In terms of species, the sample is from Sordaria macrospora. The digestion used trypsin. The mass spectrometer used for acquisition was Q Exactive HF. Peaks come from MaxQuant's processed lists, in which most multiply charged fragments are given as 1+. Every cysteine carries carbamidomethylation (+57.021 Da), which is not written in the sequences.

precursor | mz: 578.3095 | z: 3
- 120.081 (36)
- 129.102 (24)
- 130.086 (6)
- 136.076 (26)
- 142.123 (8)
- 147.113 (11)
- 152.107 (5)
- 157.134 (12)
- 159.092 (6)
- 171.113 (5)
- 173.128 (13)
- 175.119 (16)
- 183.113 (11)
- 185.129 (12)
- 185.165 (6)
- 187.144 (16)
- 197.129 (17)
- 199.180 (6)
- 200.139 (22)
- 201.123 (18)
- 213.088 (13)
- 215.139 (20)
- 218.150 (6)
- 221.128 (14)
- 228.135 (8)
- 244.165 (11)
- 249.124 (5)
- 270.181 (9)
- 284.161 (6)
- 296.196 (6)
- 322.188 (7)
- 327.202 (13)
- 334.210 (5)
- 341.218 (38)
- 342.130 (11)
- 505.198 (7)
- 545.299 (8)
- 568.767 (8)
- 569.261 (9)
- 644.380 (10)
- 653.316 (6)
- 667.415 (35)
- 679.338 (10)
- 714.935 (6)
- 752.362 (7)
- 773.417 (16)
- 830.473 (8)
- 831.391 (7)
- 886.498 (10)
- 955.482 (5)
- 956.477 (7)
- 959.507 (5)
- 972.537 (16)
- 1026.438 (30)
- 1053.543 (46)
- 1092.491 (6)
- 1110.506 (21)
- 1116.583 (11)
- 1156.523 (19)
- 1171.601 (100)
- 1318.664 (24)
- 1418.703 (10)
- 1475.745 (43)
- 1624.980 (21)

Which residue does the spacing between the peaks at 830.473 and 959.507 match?
The separation is 129.034, consistent with glutamate (E) at residue mass 129.043.

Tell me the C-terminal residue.
K, lysine.

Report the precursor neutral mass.
1731.907 Da, the result of (m/z minus 1.00728) times 3.

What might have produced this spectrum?
LTVTFPDEYPTKPPK (99%)

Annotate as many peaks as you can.
147.113 = y1, 244.165 = y2, 341.218 = y3, 171.113 = y3(2+), 667.415 = y6, 334.210 = y6(2+), 830.473 = y7, 959.507 = y8, 1171.601 = y10, 1318.664 = y11, 215.139 = b2, 129.102 = y1-H2O, 130.086 = y1-NH3, 197.129 = b2-H2O, 296.196 = b3-H2O, 187.144 = a2, 327.202 = internal PTK, 342.130 = internal PDE, 120.081 = F immonium, 136.076 = Y immonium

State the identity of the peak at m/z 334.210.
The ion y6(2+) gives the peak at m/z 334.210; it corresponds to the last 6 residues (PTKPPK), charge 2+.

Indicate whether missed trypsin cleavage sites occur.
Missed sites: 0.